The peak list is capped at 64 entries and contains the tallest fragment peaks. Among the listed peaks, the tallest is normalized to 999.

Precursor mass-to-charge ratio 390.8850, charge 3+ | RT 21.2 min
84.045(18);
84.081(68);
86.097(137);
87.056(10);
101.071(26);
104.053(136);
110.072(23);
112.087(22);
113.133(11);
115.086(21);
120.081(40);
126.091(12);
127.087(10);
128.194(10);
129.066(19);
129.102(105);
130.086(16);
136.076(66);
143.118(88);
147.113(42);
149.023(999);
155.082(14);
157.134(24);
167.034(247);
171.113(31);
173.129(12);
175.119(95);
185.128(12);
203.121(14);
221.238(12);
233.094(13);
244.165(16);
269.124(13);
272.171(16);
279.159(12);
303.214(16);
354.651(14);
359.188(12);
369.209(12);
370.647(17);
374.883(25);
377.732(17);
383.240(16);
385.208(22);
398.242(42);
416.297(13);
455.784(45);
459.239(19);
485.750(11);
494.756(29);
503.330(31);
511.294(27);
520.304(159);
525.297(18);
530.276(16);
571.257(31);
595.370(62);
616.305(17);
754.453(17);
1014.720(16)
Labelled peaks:
immonium E-18	84.045
immonium K-17	84.081
immonium L/I	86.097
immonium M	104.053
immonium R-17	112.087
y1	175.119
a2	233.094
y2	303.214
y7(2+)	377.732
prec-17(3+)	385.208
y3	416.297
y8(2+)	455.784
y4	503.330
y9-18(2+)	511.294
y9(2+)	520.304
y7	754.453
What it could be:
1. MERPGPSLKR: 0.99
Elemental formula: C49H87N17O14S | Calculated monoisotopic mass: 1169.6339 Da | Explained intensity: 27% | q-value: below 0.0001 | From protein: Inositol-3-phosphate synthase 1 (ISYNA1, Q9NPH2) | Species: Homo sapiens | Residues the ladder does not order: P4-P6

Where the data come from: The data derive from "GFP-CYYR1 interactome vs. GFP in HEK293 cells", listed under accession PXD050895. The sample derives from Homo sapiens. Conditions of this sample: strain: HEK293; material: cell lysate; extract: GFP-Trap affinity pull-down. Proteolysis was carried out with trypsin. Spectra were acquired by HCD fragmentation; the instrument was Q Exactive HF-X.